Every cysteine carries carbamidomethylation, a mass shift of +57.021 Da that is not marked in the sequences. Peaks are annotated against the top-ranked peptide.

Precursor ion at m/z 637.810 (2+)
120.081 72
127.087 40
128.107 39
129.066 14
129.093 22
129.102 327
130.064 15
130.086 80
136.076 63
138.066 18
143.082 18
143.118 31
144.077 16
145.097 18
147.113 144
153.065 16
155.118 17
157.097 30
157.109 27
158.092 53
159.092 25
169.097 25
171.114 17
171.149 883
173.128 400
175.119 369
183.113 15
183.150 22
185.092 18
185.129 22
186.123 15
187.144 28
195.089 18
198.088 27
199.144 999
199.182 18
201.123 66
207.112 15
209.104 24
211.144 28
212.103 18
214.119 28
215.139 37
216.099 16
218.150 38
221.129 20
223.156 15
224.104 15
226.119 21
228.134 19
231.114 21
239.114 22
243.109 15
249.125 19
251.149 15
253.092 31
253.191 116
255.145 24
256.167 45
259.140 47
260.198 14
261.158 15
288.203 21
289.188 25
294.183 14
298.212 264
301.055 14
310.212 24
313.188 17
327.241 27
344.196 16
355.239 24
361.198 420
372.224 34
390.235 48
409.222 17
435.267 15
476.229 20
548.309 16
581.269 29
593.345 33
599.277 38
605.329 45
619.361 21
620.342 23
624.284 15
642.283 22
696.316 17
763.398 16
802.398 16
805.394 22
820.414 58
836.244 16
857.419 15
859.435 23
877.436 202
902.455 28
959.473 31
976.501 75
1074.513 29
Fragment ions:
- y1, 175.119
- y2, 361.198
- y3, 476.229
- y6, 805.394
- y7, 902.455
- y8, 959.473
- y9, 1074.513
- b2, 201.123
- y1-H2O, 157.109
- y1-NH3, 158.092
- b2-H2O, 183.113
- a2, 173.128
- imm W, 159.092
Peptide candidates: {"TVDGPSNKDWR": "near certain"}
Modifications: none
Share of listed intensity explained: 23%
Backbone bonds with an ion: 7 of 10
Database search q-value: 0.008
Precursor neutral mass: 1273.605 Da
Order not shown by the fragments: T1-V2, S6-K8

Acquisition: Sample details: organism: wastewater treatment plant microbial community; extract: total protein, tryptic peptides. The protease used was trypsin. Which instrument and fragmentation? Q Exactive Plus and HCD.